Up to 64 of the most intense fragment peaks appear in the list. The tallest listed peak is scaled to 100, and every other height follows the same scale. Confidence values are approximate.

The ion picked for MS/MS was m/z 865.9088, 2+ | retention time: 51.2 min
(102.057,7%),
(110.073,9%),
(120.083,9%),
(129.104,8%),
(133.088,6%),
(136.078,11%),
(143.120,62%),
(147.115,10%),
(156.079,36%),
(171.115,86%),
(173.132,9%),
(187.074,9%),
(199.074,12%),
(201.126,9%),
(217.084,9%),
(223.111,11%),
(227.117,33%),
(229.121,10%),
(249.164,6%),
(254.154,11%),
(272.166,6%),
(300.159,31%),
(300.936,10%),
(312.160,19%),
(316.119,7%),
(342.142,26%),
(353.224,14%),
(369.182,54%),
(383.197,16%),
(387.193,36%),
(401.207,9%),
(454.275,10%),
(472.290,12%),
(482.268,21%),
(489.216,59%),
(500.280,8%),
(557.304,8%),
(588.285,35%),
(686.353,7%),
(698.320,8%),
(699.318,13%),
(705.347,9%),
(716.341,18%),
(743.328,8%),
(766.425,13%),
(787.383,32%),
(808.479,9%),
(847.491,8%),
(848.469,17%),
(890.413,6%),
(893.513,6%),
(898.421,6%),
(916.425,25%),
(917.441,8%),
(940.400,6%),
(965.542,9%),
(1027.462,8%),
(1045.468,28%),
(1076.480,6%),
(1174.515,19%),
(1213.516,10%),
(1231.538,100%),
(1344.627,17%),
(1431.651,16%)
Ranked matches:
1. AVESLGEEEAQVFDAH	very strong
Matched intensity: 77%
Backbone bonds with an ion: 14 of 15
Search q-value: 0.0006
Protein's organism: Carnobacterium divergens
Termini: one end was not made by the enzyme
Stretches of unproven order: A1-V2
Peak identities: 156.079 y1 | 227.117 y2 | 342.142 y3 | 489.216 y4 | 588.285 y5 | 716.341 y6 | 787.383 y7 | 916.425 y8 | 1045.468 y9 | 1174.515 y10 | 1231.538 y11 | 1344.627 y12 | 1431.651 y13 | 171.115 b2 | 300.159 b3 | 387.193 b4 | 500.280 b5 | 557.304 b6 | 686.353 b7 | 699.318 y6-NH3 | 898.421 y8-H2O | 1027.462 y9-H2O | 1213.516 y11-H2O | 369.182 b4-H2O | 482.268 b5-H2O | 143.120 a2 | 272.166 a3 | 173.132 int. SL-CO | 187.074 int. GE | 199.074 int. ES-H2O | 201.126 int. SL | 217.084 int. ES | 229.121 int. VE | 316.119 int. GEE | 102.057 imm. E | 110.073 imm. H | 120.083 imm. F

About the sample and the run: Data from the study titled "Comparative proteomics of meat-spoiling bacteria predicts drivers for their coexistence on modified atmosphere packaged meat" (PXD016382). Sample conditions: material: bacterial cells; medium: meat simulation medium; time: exponential growth phase. The peptides come from proteins digested with trypsin. Spectra were recorded on Q Exactive HF-X using HCD fragmentation.